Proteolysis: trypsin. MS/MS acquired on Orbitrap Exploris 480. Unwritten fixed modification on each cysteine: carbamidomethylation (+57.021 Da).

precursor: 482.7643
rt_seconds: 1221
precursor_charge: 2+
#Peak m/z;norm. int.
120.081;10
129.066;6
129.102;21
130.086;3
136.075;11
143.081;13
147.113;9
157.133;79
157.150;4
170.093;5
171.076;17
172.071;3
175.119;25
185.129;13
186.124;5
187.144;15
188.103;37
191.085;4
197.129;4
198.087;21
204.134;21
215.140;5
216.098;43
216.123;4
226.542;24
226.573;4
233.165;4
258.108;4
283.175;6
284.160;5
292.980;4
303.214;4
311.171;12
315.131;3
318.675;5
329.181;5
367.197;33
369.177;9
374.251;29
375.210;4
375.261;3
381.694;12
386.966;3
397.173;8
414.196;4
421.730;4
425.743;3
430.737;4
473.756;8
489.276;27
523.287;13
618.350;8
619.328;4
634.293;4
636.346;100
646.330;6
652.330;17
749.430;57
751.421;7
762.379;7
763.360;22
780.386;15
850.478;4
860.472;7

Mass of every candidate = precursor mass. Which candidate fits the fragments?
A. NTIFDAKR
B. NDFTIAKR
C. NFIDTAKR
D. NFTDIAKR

Best fit: A

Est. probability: 99%
What each peak is: imm(F) 120.08; y1 175.12; int TI-CO 187.14; a2 188.10; int TI-H2O 197.13; b2-H2O 198.09; int TI 215.14; b2 216.10; y2 303.21; b3-H2O 311.17; y5++ 318.68; b3 329.18; y3 374.25; y7++ 425.74; precursor-H2O++ 473.76; y4 489.28; y5 636.35; y6 749.43; y7 850.48
Probable second peptide in the scan: AIQEGVYGK (2+), giving y1 147.11; b2 185.13; y2 204.13; y3 367.20; y5 523.29; y6 652.33; y7 780.39